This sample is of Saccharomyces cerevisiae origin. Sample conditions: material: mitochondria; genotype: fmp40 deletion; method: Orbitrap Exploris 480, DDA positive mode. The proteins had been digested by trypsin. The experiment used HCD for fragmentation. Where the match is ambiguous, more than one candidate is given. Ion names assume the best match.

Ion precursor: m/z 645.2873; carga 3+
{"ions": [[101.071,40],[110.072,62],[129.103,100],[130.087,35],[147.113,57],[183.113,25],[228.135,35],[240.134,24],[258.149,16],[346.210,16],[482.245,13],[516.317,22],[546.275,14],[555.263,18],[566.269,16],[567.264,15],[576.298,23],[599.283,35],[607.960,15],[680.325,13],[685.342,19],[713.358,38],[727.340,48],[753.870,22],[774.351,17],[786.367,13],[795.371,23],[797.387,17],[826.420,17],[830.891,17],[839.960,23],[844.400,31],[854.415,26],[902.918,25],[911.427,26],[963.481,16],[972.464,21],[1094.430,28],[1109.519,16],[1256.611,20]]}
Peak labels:
147.113 → y1
1094.430 → y9
599.283 → b5
727.340 → b6
129.103 → y1-H2O
130.087 → y1-NH3
101.071 → Imm-Q
Rank 1: TRDPEQIDDDETEGWK (prob. 0.90)
Theoretical neutral mass: 1932.8337 Da; Bond coverage: 4 of 15; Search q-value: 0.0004; Source protein: Mitochondrial import inner membrane translocase subunit TIM44 (TIM44, Q01852); Location: 403-418; Protein's organism: Saccharomyces cerevisiae